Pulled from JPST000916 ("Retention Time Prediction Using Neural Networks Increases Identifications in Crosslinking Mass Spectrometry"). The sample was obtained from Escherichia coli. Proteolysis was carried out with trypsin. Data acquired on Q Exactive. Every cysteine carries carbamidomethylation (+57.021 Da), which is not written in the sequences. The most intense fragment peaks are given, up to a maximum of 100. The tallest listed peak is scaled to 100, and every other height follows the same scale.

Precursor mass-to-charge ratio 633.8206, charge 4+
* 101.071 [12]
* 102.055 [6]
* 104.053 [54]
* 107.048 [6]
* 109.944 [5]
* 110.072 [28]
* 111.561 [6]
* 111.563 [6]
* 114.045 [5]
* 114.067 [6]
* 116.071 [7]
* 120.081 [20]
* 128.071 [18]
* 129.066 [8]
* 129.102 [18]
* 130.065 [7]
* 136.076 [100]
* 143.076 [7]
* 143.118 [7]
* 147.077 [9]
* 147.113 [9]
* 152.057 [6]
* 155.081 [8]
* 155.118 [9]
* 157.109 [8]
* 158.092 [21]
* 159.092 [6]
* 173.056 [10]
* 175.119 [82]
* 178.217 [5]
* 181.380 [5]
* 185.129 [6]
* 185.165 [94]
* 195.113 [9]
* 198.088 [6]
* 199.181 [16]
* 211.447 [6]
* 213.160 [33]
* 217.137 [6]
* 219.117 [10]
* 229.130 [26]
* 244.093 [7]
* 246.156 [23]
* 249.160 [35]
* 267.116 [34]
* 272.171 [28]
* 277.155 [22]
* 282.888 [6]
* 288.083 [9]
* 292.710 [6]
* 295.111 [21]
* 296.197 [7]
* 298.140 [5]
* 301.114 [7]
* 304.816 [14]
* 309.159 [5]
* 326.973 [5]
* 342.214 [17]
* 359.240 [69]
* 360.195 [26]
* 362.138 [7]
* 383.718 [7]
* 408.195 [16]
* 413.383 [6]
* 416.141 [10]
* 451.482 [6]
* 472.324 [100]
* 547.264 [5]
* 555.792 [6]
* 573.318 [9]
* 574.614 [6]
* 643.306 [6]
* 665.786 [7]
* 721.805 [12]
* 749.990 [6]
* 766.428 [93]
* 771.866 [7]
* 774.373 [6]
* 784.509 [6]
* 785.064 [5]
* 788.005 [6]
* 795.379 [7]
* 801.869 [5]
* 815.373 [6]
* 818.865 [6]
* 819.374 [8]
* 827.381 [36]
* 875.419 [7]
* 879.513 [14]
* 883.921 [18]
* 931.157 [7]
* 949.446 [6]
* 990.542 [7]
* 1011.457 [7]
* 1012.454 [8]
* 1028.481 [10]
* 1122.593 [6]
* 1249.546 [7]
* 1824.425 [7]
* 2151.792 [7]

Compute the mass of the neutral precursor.
2531.253 Da, where the mass equals 4 times (m/z − 1.00728).

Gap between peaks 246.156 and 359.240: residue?
For a gap of 113.084, the match is leucine or isoleucine (L/I), with residue mass 113.084.

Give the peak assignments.
y1 +R	175.119
y2 +A	246.156
y3 +I	359.240
y4 +I	472.324
y6 +MY	766.428
y6^2	383.718
y7 +I	879.513
y9 +DQ	1122.593
b2 +VI	213.160
b3 +M[Oxidation]	360.195
b9	1011.457
b15^2	827.381
b16^2 +I	883.921
b17^2 +M	949.446
y1-H2O	157.109
y1-NH3	158.092
y2-NH3	229.130
y3-NH3	342.214
y8-NH3	990.542
b3-CH4SO	296.197
b15-NH3^2	818.865
a2	185.165
int. DG	173.056
int. IA	185.129
int. DQ	244.093
int. YI-CO	249.160
int. MY-CO	267.116
int. YI	277.155
int. DGD	288.083
int. MY	295.111
int. EGN	301.114
int. M[Oxidation]VD	362.138
int. IMY	408.195
int. DGDQ	416.141
Imm-Q	101.071
Imm-E	102.055
Imm-M	104.053
Imm-H	110.072
Imm-Y	136.076
b15-NH3^2 13C	819.374
b9 13C	1012.454

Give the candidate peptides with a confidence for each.
VIM[Oxidation]VDHEGNKVDGDQIMYIIAR
Chance of being right: 0.99